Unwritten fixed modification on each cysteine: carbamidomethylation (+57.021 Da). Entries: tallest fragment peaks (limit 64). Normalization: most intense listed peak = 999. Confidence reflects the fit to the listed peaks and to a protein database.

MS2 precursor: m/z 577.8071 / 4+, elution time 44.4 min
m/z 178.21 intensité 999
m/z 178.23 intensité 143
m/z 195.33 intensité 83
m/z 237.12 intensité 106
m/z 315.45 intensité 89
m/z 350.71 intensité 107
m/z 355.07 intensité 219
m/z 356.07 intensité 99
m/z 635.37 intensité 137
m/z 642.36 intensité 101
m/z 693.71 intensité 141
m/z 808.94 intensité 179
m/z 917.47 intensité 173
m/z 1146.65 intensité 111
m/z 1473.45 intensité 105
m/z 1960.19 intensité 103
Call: GATYGK(+114.04)PVHHGVNQLK(+114.04)FAR 0.35; else another sequence or form 0.65
Neutral mass: 2307.199 Da
Labelled peaks:
  808.94 y13++
  693.71 y16+++
  635.37 y4+
  1146.65 y9+
  642.36 y10++

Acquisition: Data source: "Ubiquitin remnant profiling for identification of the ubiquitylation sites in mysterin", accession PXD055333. The sample originates from Homo sapiens. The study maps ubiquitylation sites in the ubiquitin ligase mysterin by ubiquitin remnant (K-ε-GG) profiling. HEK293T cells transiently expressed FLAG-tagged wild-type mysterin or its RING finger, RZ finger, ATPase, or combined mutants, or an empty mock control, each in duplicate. The protease here was trypsin. Which instrument and fragmentation? Orbitrap Fusion Lumos and HCD.